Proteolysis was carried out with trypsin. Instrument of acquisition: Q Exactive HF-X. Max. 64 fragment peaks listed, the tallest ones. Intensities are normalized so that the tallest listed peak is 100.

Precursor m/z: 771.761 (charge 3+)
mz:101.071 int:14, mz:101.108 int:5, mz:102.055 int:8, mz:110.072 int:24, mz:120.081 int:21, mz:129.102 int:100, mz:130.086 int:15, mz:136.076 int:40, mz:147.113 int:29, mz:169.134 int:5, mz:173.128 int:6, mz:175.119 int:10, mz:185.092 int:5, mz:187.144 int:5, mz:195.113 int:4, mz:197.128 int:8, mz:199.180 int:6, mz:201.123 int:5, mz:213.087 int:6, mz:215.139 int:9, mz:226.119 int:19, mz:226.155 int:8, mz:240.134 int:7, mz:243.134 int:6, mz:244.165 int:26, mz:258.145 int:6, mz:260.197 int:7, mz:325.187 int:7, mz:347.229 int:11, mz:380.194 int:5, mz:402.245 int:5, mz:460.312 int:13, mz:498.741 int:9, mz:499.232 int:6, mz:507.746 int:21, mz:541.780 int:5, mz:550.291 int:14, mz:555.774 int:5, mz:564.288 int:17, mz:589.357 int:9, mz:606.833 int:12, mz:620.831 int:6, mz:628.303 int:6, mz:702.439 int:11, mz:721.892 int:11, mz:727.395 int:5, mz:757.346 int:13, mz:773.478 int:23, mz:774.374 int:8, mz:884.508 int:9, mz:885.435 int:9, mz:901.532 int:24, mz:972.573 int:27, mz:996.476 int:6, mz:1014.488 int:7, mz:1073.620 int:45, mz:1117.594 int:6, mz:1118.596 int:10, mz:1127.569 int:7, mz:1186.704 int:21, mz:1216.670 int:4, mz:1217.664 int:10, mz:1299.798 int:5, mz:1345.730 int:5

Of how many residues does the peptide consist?
21 residues long.

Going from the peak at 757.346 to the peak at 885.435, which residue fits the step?
A difference of 128.089 is observed; it matches lysine (K), residue mass 128.095.

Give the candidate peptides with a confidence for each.
KNAQGEEKEILTAQALELSLK
Conf.: very strong

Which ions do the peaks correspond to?
  101.071 imm Q
  101.108 a1
  102.055 imm E
  129.102 y1-18
  130.086 y1-17
  147.113 y1
  173.128 LS-28 internal
  187.144 LT-28 internal
  197.128 LT-18 internal
  201.123 LS internal
  215.139 LT internal
  226.119 b2-17
  240.134 EK-18 internal
  243.134 EI internal
  258.145 EK internal
  260.197 y2
  347.229 y3
  460.312 y4
  498.741 b9-18^2
  499.232 b9-17^2
  507.746 b9^2
  555.774 b10-17^2
  564.288 b10^2
  589.357 y5
  620.831 b11^2
  628.303 b6
  702.439 y6
  757.346 b7
  773.478 y7
  884.508 y8-17
  885.435 b8
  901.532 y8
  972.573 y9
  996.476 b9-18
  1014.488 b9
  1073.620 y10
  1127.569 b10
  1186.704 y11
  1299.798 y12

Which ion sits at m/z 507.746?
The m/z 507.746 peak is b9^2, meaning the first 9 residues (KNAQGEEKE), charge 2+.

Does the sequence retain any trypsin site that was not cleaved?
2 altogether: after K1 and K8.

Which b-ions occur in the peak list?
b6, b7, b8, b9, b10 and b11.